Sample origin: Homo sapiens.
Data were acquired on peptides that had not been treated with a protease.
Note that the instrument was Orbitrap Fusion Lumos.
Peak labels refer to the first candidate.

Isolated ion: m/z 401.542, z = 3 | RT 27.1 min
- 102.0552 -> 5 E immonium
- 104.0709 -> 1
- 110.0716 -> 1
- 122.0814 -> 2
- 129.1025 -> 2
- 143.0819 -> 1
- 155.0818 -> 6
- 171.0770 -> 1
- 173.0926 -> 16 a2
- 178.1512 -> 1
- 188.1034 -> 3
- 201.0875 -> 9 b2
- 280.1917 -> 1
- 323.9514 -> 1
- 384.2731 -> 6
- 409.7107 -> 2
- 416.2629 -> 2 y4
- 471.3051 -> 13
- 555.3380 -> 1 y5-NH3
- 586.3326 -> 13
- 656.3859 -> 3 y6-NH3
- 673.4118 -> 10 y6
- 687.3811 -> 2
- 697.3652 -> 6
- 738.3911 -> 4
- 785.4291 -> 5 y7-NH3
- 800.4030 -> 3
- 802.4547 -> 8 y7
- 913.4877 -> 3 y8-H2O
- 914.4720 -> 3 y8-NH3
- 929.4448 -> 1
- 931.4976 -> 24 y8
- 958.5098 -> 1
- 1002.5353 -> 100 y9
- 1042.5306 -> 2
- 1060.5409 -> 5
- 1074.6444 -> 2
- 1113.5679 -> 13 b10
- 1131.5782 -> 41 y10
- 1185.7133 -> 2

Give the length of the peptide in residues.
11 amino acid residues.

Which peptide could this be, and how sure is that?
AEAEETRGRLA, high

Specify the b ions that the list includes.
b2 and b10.

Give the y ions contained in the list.
y4, y6, y7, y8, y9 and y10.